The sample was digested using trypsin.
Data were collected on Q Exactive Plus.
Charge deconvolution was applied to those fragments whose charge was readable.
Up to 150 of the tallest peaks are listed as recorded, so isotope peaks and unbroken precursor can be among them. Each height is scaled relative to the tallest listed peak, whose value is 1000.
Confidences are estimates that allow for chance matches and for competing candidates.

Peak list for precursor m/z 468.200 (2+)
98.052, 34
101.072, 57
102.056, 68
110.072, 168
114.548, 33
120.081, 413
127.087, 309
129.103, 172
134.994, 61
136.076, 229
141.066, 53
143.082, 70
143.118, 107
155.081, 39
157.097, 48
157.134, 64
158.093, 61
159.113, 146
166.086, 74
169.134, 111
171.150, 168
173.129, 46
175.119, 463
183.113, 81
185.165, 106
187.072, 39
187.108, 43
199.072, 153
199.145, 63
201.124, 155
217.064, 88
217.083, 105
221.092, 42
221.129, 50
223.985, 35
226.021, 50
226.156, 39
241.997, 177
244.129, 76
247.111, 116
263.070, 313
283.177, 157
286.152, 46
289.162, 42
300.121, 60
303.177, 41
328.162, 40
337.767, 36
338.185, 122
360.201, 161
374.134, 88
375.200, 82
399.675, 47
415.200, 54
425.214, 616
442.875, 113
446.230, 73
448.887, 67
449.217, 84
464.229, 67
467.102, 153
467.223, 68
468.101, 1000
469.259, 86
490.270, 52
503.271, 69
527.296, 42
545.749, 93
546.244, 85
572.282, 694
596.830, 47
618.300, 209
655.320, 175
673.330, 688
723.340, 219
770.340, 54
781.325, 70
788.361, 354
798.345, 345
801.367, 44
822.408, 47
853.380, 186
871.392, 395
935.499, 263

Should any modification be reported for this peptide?
Reportable modification: yes; oxidation on M1.

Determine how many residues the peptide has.
Length: 7 residues.

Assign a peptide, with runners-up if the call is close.
M[Oxidation]DTFSYR
Probability: 99%

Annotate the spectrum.
572.282 = y4; 673.330 = y5; 425.214 = y3; 175.119 = y1; 120.081 = immonium F; 788.361 = y6; 263.070 = b2; 136.076 = immonium Y; 655.320 = y5-18; 199.072 = b2-64; 338.185 = y2; 158.093 = y1-17; 300.121 = b3-64; 770.340 = y6-18; 328.162 = y5-18(2+)

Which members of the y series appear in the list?
y1, y2, y3, y4, y5 and y6.

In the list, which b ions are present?
b2.

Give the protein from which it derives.
Diaminopimelate decarboxylase (lysA, P19572), residues 1 to 7.